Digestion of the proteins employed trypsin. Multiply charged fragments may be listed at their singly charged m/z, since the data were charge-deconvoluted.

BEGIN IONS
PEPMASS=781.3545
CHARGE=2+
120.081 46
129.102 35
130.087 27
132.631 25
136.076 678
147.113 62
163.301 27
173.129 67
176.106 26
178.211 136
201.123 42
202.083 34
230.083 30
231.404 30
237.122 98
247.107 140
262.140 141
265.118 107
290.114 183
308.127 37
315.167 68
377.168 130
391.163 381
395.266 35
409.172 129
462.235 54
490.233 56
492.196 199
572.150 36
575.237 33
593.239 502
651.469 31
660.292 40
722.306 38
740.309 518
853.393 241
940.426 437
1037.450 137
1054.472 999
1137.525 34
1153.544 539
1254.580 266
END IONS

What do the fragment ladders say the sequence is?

Since the precursor at m/z 781.3545 has charge 2+, its neutral mass is 1560.694 Da.

y ions in order from the C-terminus, measured from water plus a proton (19.018):
y1 147.113: +128.095 = K
y2 262.140: +115.027 = D
y3 377.168: +115.028 = D
y4 492.196: +115.028 = D
y5 593.239: +101.043 = T
y6 740.309: +147.070 = F
y7 853.393: +113.084 = L/I
y8 940.426: +87.033 = S
y9 1054.472: +114.046 = N
y10 1153.544: +99.072 = V
y11 1254.580: +101.036 = T
Delta (MH+ - last y): 307.12 = residues left unassigned

From the N-terminus, the b series, with one proton (1.007) as its origin:
b 308.127: +307.120 = residues left unassigned
b 409.172: +101.045 = T

The steps fix {307.120}TVNSLFTDDDK, where a mass stands for residues that they leave open. Any L could be I.

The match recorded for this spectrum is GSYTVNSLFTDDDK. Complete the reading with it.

GSY accounts for the 307.120 gap (calc. 307.117).
The peptide's calculated mass is 1560.694 Da.

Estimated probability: 99%
Assigned peaks:
  1054.472 y9
  136.076 imm Y
  1153.544 y10
  740.309 y6
  593.239 y5
  940.426 y8
  391.163 b4-H2O
  1254.580 y11
  853.393 y7
  492.196 y4
  290.114 b3-H2O
  262.140 y2
  247.107 int(YT-H2O)
  1037.450 y9-NH3
  377.168 y3
  409.172 b4
  265.118 int(YT)
  237.122 int(YT-CO)
  315.167 int(TVN)
  173.129 int(TV-CO)
  147.113 y1
  490.233 b5-H2O
  462.235 int(NSLF)
  120.081 imm F
  201.123 int(TV)
  722.306 y6-H2O
  308.127 b3
  129.102 y1-H2O
  202.083 int(NS)
  575.237 y5-H2O
  130.087 y1-NH3